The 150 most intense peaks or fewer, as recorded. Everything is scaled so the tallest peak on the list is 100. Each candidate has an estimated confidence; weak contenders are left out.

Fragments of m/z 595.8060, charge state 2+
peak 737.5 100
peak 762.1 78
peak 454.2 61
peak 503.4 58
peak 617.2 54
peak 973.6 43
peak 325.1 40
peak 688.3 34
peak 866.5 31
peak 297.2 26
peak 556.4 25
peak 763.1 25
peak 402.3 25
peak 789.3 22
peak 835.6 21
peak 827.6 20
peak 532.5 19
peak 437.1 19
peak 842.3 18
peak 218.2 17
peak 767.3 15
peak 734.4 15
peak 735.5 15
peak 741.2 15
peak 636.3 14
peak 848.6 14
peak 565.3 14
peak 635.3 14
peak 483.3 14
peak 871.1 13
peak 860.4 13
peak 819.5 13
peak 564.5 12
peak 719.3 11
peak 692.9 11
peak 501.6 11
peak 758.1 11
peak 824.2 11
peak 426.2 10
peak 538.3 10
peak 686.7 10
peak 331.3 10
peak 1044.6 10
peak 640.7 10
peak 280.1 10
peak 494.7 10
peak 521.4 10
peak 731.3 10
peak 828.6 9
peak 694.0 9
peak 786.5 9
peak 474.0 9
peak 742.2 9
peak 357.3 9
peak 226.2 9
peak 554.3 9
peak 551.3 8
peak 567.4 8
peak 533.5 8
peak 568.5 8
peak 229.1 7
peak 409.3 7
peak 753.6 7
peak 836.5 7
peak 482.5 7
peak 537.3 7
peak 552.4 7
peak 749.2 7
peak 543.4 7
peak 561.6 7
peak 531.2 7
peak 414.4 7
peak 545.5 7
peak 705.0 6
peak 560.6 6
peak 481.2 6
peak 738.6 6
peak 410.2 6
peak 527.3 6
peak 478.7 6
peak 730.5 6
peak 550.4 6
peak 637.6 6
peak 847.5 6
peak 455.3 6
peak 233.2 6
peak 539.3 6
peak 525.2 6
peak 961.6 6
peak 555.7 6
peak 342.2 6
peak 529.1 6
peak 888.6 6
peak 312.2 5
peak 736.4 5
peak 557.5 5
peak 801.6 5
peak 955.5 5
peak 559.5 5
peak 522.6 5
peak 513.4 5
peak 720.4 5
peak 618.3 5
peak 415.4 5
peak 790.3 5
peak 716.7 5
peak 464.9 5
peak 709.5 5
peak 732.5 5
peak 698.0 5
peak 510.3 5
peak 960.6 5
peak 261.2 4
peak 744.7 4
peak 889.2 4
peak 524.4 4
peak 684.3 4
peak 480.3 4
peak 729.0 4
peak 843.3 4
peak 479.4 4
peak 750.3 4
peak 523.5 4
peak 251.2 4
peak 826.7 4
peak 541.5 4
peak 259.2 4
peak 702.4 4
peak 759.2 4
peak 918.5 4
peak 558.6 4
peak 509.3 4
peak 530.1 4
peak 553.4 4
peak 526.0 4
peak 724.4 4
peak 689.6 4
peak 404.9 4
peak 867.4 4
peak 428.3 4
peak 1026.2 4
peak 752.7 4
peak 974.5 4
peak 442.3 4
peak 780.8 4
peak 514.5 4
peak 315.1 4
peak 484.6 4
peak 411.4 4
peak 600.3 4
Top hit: [Gln->pyro-Glu]-QNVEYATAIAK (99%)
Modified residues: cyclisation to pyroglutamate on the N-terminus
Molecular formula: C53H83N13O18
Monoisotopic mass: 1189.5979 Da
Mass error: -0.4 ppm
Share of listed intensity explained: 41%
Cleavages seen: 9 of 10
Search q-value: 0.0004
Organism: Mesomycoplasma hyopneumoniae
Measured neutral mass: 1189.597 Da
Assignments: 218.2 y2; 331.3 y3; 402.3 y4; 503.4 y5; 737.5 y7; 866.5 y8; 483.3 y9^2; 226.2 b2; 325.1 b3; 454.2 b4; 617.2 b5; 688.3 b6; 789.3 b7; 860.4 b8; 973.6 b9; 1044.6 b10; 556.4 y6-H2O; 437.1 b4-NH3; 842.3 b8-H2O; 955.5 b9-H2O; 297.2 a3; 426.2 a4; 455.3 b4 iso1; 557.5 y6-H2O iso1; 618.3 b5 iso1; 738.6 y7 iso1; 790.3 b7 iso1; 867.4 y8 iso1; 974.5 b9 iso1

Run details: Species listed for the study: Mesomycoplasma hyopneumoniae 232 and Mycoplasma feriruminatoris. Recorded for this sample: strain: 232; material: cells; medium: Hayflick medium without glucose with 0.5% sodium pyruvate; time: 48 h growth. Enzymatic digestion was performed using trypsin. Precursors were fragmented using CID; instrument: LTQ Orbitrap Velos. Expect fragment mass errors of up to 0.5 m/z.